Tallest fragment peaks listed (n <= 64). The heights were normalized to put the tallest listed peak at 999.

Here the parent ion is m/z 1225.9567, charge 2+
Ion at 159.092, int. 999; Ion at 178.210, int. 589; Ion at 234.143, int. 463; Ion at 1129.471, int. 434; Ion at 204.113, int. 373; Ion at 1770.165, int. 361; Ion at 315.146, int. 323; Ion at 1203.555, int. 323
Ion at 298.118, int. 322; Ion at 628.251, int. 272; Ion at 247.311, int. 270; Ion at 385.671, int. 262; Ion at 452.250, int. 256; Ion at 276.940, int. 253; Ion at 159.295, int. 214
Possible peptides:
1. WQDEDESGDEMADMNDMFASK [tentative, 60%]
Assignments:
* 159.092 = immonium W
* 234.143 = y2
* 1129.471 = y10
* 315.146 = b2
* 298.118 = b2-NH3
* 452.250 = y4

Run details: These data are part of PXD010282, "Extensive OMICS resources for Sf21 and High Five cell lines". The study covers Spodoptera frugiperda and Trichoplusia ni. The sample: strain: High Five; material: cells; extract: tryptic peptides, high pH reversed-phase prefractionated; method: MaxQuant Andromeda peak list, HCD FTMS. Proteins were cut into peptides with trypsin. Multiply charged fragments may be listed at their singly charged m/z, since the data were charge-deconvoluted.